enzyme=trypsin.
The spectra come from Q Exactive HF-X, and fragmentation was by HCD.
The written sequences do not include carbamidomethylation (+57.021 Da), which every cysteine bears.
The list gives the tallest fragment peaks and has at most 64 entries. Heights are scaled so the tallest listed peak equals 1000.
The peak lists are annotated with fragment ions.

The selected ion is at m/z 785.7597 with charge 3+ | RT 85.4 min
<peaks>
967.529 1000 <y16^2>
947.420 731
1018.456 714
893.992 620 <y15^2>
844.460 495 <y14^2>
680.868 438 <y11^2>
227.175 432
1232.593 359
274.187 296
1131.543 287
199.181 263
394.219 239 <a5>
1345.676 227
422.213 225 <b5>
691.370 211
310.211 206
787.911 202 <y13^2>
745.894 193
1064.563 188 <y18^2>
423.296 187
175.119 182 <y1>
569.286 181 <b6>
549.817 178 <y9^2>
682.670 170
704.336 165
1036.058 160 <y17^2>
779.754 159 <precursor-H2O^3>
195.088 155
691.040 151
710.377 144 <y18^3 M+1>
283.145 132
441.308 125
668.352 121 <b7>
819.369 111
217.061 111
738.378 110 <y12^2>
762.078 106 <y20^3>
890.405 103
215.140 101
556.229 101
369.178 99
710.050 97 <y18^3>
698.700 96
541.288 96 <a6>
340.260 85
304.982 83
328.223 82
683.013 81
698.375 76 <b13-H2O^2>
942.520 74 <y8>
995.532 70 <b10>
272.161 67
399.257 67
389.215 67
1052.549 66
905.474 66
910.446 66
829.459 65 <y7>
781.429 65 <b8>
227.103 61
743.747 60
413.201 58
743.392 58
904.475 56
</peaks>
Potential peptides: {"AGVGHFVLVDFDRIELNNIAR": 0.99}
Theoretical neutral mass: 2354.2495 Da
Precursor mass error: +3.3 ppm
Share of listed intensity explained: 44%
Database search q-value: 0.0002
Order not shown by the fragments: G2-V3, F11-D12, E15-A20